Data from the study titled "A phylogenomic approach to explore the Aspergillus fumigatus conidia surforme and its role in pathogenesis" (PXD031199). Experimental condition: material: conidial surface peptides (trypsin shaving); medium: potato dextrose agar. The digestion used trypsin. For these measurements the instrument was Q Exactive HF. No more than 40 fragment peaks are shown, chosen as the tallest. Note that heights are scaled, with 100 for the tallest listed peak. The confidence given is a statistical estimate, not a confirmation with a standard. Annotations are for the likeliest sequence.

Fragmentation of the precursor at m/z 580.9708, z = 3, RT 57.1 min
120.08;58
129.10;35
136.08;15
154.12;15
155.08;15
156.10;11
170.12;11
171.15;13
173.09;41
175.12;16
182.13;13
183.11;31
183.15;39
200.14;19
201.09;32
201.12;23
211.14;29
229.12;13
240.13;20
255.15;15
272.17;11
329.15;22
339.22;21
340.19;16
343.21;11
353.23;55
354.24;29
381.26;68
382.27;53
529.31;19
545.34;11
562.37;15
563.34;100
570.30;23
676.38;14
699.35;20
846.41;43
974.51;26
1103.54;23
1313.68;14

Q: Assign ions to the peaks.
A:
  120.08 Imm-F
  173.09 a2
  175.12 y1
  201.09 b2
  329.15 b3
  340.19 PLE internal
  570.30 y4
  699.35 y5
  846.41 y6
  974.51 y7
  1103.54 y8
  1313.68 y10

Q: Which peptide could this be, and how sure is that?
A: AEQVPLEKFEFFTR (0.99)

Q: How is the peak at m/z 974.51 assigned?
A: mz=974.51; ion=y7; description=the last 7 residues (KFEFFTR), charge 1+

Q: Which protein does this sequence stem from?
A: Isopentenyl-diphosphate delta-isomerase idi1 (idi1, Q4WM52, Aspergillus fumigatus), residues 165 to 178; the same sequence is also encoded elsewhere (other genes: 4).